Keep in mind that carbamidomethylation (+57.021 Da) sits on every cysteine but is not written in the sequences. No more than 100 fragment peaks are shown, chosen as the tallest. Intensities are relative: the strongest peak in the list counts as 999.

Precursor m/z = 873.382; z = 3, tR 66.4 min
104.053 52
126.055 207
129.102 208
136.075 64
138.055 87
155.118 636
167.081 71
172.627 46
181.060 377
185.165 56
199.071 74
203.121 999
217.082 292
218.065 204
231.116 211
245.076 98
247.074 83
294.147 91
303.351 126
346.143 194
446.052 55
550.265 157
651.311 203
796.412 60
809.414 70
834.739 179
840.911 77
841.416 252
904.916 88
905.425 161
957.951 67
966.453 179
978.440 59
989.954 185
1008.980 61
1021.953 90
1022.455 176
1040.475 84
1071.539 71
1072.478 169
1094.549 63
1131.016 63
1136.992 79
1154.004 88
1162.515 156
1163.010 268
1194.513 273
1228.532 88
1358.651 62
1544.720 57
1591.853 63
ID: VMDETSM(+15.99)TYGETYKSEVTGAQM(+15.99)K, high
Calculated monoisotopic mass: 2617.1234 Da
Share of listed intensity explained: 62%
Order not shown by the fragments: V1-M2, T8-Y9, G10-E11, T12-Y13, S15-V17, G19-Q21, M22-K23
Marked peaks: 104.053 imm M | 129.102 y1-H2O | 136.075 imm Y | 199.071 int SE-H2O | 203.121 a2 | 217.082 int SE | 231.116 b2 | 245.076 int DE | 247.074 int MD | 294.147 y2 | 346.143 b3 | 550.265 y5 | 651.311 y6 | 904.916 y16++ | 905.425 y16++ M+1 | 966.453 y9 | 978.440 y17++ | 989.954 y18-CH4SO++ | 1021.953 y18++ | 1022.455 y18++ M+1 | 1040.475 y19-CH4SO++ | 1072.478 y19++ | 1094.549 y10 | 1136.992 y20++ | 1162.515 y21-CH4SO++ | 1163.010 y21-CH4SO++ M+1 | 1194.513 y21++ | 1358.651 y12 | 1544.720 y14

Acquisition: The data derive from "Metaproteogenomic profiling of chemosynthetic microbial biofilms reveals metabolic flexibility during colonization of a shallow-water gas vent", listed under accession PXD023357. The sample: organism: microbial mat metagenome (Epsilon- and Gammaproteobacteria); material: filamentous microbial biofilm; setting: shallow-water marine gas vent, about 3 m depth; extract: total protein, Laemmli buffer and urea, in-gel trypsin digest; method: label-free nanoLC-MS/MS, C18, Q Exactive HF, data-dependent acquisition. The peptides result from digestion with trypsin.